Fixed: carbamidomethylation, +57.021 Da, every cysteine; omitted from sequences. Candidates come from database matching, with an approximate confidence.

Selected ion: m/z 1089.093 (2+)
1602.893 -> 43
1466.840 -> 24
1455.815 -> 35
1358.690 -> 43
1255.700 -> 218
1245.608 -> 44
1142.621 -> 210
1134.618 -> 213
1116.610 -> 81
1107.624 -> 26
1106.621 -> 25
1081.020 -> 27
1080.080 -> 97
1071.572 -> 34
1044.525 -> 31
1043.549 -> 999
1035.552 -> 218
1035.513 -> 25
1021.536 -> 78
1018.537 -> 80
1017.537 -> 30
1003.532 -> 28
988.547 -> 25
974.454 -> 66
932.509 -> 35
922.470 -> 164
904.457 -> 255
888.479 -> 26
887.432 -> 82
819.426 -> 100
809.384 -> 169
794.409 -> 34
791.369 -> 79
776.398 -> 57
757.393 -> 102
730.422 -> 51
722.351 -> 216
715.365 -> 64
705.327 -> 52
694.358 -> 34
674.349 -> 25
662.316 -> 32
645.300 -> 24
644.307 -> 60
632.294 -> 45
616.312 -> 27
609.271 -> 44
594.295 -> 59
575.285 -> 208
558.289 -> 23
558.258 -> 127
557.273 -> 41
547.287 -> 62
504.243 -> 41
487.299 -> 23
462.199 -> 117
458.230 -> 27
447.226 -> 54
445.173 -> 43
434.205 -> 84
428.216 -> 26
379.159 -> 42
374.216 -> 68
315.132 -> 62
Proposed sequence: QADFIFSILVPSEATALAQR, 99%
PTMs: none; Molecular formula: C99H157N25O30; Calculated monoisotopic mass: 2176.1528 Da; Intensity explained: 75%; Cleavages seen: 11 of 19; Protein: Phosphogluconate dehydrogenase NAD-binding putative C-terminal domain-containing protein (XAT740_LOCUS40815, A0A815UV31); Order not fixed by the main ion series: Q1-D3, P11-E13, A14-A16, A18-R20
Identified fragments: b3 at 315.132, y3 at 374.216, a4 at 434.205, b4-NH3 at 445.173, internal-ADFI at 447.226, b4 at 462.199, y4 at 487.299, a5 at 547.287, b5-H2O at 557.273, b5-NH3 at 558.258, b5 at 575.285, a6 at 694.358, b6-NH3 at 705.327, b6 at 722.351, y7 at 730.422, b7-H2O at 791.369, b7 at 809.384, b8-H2O at 904.457, b8 at 922.470, b9-H2O at 1017.537, b9-NH3 at 1018.537, b9 at 1035.552, y10 at 1043.549, precursor-H2O^2 at 1080.080, a10 at 1106.621, a10 M+1 at 1107.624, b10-H2O at 1116.610, b10 at 1134.618, y11 at 1142.621, y12 at 1255.700, y14 at 1455.815, y15 at 1602.893

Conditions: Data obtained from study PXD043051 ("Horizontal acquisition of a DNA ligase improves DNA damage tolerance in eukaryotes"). The specimen is from Adineta vaga. Sample conditions: material: whole animal soluble protein extract. The protease here was trypsin. Instrument = timsTOF Pro.